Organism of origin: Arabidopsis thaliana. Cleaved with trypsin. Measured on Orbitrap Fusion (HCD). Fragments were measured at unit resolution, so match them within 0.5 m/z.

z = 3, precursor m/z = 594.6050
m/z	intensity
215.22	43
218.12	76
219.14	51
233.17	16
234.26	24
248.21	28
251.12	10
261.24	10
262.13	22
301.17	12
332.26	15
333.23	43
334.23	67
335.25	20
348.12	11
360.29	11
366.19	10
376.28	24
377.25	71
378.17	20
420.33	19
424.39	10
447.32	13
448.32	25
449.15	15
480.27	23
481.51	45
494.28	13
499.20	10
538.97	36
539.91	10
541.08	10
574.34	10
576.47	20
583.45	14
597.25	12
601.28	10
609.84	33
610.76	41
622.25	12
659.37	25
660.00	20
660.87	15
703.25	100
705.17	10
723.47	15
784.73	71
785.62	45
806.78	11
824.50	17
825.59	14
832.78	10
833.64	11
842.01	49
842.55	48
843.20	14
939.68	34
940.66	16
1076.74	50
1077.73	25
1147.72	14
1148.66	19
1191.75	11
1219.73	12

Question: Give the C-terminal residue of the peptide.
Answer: It is lysine (K).

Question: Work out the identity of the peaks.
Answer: {"215.22": "b2", "248.21": "y2", "360.29": "b3-H2O or y3-NH3", "377.25": "y3", "447.32": "b4-H2O", "538.97": "y10++", "574.34": "y11++", "622.25": "y6", "659.37": "y13++", "703.25": "y14++ or b14++", "723.47": "y7", "784.73": "y15++", "824.50": "y8", "842.01": "y16++", "939.68": "y9", "940.66": "y9 isotope", "1076.74": "y10", "1077.73": "y10 isotope", "1147.72": "y11"}

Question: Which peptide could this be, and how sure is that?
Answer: VDYSVAAHDTTGGMETK (confidence 0.99)

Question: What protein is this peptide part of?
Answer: Isopentenyl phosphate kinase (IPK, Q8H1F7), residues 267 to 283; number of other genes with the same peptide: 2.

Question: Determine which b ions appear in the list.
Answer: b2.